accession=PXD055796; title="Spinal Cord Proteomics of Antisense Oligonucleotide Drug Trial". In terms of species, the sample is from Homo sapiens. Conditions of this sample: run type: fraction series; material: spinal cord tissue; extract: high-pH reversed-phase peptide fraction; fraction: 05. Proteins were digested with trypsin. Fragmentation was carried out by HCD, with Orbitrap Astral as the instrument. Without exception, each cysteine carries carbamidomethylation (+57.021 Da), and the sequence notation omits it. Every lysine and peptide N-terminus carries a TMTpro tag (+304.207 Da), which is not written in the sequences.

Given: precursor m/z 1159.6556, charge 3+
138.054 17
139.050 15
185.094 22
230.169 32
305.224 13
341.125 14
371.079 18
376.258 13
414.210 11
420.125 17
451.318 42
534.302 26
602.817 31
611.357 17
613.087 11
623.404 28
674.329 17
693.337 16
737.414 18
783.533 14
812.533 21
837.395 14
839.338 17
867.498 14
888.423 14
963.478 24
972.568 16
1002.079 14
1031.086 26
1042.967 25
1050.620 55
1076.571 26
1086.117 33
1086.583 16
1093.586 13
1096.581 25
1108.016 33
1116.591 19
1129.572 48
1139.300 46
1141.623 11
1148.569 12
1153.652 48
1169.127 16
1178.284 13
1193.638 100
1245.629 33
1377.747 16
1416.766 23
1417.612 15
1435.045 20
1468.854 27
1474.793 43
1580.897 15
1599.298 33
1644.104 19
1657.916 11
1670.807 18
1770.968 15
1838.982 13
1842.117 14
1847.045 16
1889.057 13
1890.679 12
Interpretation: TEPEAMLQVLGPKPALPAGTEDTAK (strong, 90%)
Share of listed intensity explained: 35%; Backbone bonds with an ion: 10 of 24; Protein match: Gelsolin (GSN, P06396); Location: 265-289; Organism: Homo sapiens; Precursor neutral mass: 3475.945 Da; Termini: one end was not made by the enzyme; Residues whose order the peaks leave open: T1-M6, Q8-L10, G11-K13, A18-D22, T23-A24
Annotation:
451.318 y1
623.404 y3
1096.581 y8
1193.638 y9
1377.747 y11
1474.793 y12
1031.086 y15++
963.478 b6
1076.571 b7
1416.766 b10
1002.079 b13++
1050.620 b14++
1086.117 b15++
1153.652 parent-H2O+++